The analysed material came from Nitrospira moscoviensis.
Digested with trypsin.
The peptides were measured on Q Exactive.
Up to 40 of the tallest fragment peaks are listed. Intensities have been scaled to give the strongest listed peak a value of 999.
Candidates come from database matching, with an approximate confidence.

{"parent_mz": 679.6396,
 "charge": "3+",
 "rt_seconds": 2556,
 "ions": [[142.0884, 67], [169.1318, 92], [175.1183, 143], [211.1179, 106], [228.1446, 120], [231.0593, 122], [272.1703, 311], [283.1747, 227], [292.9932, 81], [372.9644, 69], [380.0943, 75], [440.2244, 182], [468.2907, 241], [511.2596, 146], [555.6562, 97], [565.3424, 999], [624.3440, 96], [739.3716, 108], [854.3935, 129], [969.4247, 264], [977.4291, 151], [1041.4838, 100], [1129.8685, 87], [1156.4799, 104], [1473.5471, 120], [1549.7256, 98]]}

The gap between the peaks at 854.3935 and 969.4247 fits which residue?
Peak-to-peak difference 115.0312; matches aspartate (D), residue mass 115.0269.

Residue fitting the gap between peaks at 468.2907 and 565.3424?
For a gap of 97.0517, the match is proline (P), with residue mass 97.0528.

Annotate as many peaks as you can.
{"175.1183": "y1", "211.1179": "b2-17", "228.1446": "b2", "231.0593": "internal DD", "272.1703": "y2", "283.1747": "y5(2+)", "440.2244": "b4", "468.2907": "y4", "511.2596": "b5", "565.3424": "y5", "624.3440": "b6", "739.3716": "b7", "854.3935": "b8", "969.4247": "b9"}

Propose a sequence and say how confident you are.
ARPDALDDDADSDDPPVPR
Probability correct: 0.99
Runners-up: none found

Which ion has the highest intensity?
At m/z 565.3424: y5, corresponding to the last 5 residues (PPVPR), charge 1+.

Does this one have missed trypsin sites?
No site was missed.

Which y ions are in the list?
y1, y2, y4 and y5.

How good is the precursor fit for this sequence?
Expected m/z 679.6434; deviation -5.6 ppm.